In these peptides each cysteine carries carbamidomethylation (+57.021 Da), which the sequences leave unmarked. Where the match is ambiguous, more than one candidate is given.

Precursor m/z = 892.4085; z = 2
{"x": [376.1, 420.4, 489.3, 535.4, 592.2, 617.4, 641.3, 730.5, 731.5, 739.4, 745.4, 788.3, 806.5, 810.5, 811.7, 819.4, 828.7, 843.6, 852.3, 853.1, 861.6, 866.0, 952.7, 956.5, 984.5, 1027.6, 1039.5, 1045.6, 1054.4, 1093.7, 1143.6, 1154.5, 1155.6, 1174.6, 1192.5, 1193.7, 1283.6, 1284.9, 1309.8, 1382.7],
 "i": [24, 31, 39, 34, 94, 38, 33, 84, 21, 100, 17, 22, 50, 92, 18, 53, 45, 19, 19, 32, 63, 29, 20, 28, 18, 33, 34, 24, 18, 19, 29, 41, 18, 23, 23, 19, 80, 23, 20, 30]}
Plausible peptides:
- TATGAVEDSAAAFGN(+0.98)SWK	probable, 95%
Modifications: deamidation on N15 | Matched intensity: 52% | Bonds covered: 11 of 17 | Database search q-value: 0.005 | Observed mass: 1782.802 Da | Residues the ladder does not order: T1-A2, T3-A5, S16-K18
Fragment annotation:
mz,ion
420.4,y3
535.4,y4
592.2,y5
739.4,y6
810.5,y7
952.7,y9
1039.5,y10
1154.5,y11
1283.6,y12
1382.7,y13
806.5,y16^2+
745.4,b8
1045.6,b12
1192.5,b13
956.5,b11-H2O
1174.6,b13-H2O
811.7,y7 isotope
1155.6,y11 isotope

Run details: Sample organism: Gallus gallus. Conditions of this sample: strain: Lohmann Tradition laying hens; material: egg vitelline membrane; time: 28 days storage; treatment: storage at 4 °C. The protein sample was treated with trypsin for digestion. For these measurements the instrument was LTQ Orbitrap Velos. Expect fragment mass errors of up to 0.5 m/z.